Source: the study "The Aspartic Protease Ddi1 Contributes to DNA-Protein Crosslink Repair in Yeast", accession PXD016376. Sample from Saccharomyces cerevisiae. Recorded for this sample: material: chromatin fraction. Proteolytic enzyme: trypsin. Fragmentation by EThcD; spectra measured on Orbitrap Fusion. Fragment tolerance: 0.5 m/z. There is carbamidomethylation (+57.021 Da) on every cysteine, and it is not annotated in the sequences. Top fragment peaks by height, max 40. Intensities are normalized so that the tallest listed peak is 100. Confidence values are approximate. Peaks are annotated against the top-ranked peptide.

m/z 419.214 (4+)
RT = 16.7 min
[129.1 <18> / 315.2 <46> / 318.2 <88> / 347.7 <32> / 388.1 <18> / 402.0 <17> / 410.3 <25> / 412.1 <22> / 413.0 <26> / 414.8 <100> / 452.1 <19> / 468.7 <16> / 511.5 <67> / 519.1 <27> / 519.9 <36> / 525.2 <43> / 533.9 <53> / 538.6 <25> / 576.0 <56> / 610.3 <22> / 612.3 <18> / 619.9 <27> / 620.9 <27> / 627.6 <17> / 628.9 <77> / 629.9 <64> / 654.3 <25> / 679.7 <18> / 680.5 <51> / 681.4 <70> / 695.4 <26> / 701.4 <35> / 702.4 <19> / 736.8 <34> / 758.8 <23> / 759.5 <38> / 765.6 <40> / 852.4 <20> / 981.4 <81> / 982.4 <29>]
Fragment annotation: 468.7 y7++, 519.1 y8++, 315.2 z2, 452.1 z3, 511.5 z8++, 576.0 z9++, 679.7 z11++, 736.8 z12++, 388.1 c4, 525.2 c5, 654.3 c6, 852.4 c8, 981.4 c9, 612.3 c11++, 758.8 c13++, 414.8 parent-H2O++++
Sequence: EGIAHETPEEIHRR (confident)
Calculated mass: 1672.8281 Da | Cleavages seen: 11 of 13 | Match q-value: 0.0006 | Protein: U3 small nucleolar RNA-associated protein 21 (UTP21, Q06078) | Protein positions: 775-788 | Protein's organism: Saccharomyces cerevisiae